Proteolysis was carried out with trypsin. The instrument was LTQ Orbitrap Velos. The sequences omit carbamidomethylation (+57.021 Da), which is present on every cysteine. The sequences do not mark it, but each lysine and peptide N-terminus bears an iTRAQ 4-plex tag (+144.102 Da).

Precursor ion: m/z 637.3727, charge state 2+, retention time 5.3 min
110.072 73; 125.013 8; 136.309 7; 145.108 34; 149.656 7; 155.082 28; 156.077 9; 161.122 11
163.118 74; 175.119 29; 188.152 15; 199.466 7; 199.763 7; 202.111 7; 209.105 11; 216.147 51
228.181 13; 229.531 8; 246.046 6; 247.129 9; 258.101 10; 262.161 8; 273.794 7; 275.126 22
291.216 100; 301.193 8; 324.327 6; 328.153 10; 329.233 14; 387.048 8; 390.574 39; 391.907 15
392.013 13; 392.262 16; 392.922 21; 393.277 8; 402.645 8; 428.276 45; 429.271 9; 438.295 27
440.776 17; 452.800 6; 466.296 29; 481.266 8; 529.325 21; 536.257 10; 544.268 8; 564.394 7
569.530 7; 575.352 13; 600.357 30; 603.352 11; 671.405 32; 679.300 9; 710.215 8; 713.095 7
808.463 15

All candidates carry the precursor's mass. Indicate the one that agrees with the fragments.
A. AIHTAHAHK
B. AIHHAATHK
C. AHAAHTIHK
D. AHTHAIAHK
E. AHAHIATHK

AIHHAATHK, listed as B.

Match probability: 0.99
Assignments:
291.216 → y1+
428.276 → y2+
529.325 → y3+
600.357 → y4+
671.405 → y5+
808.463 → y6+
216.147 → b1+
329.233 → b2+
466.296 → b3+
603.352 → b4+
188.152 → a1+
438.295 → a3+
575.352 → a4+
209.105 → internal-HA
247.129 → internal-HH-CO
275.126 → internal-HH
110.072 → immonium H
145.108 → tag ion